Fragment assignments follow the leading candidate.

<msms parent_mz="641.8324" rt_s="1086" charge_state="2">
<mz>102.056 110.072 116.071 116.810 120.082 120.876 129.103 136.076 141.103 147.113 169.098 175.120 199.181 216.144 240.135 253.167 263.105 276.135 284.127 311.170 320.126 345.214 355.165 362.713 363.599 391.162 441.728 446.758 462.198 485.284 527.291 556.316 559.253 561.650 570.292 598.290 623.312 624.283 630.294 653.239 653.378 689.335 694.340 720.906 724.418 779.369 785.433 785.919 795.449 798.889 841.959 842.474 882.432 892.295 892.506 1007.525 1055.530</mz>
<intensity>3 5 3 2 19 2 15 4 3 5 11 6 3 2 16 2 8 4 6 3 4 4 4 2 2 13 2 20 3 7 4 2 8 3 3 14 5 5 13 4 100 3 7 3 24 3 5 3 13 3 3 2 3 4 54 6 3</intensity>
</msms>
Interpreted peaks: 175.120 -> y(1), 485.284 -> y(5), 556.316 -> y(6), 653.378 -> y(7), 724.418 -> y(8), 362.713 -> y(8)++, 795.449 -> y(9), 892.506 -> y(10), 446.758 -> y(10)++, 1007.525 -> y(11), 276.135 -> b(3), 391.162 -> b(4), 559.253 -> b(6), 630.294 -> b(7), 141.103 -> int. PA-CO, 169.098 -> int. PA, 240.135 -> int. PAA, 263.105 -> int. FD, 284.127 -> int. DPA, 311.170 -> int. AAPA, 320.126 -> int. GFD, 355.165 -> int. DPAA, 120.082 -> imm F
Likeliest peptide: AGFDPAAPAPAAAR, 99%
PTMs: none; Calculated mass: 1281.6466 Da; Bonds covered: 8 of 13; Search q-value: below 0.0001; Protein match: DNA 3'-5' helicase (C3Y92_04910, A0A4P6HHW3)

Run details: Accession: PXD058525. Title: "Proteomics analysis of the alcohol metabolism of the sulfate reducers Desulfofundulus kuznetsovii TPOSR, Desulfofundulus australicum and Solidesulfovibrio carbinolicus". Cleaved with trypsin. How were the spectra acquired? On Orbitrap Exploris 480, using HCD.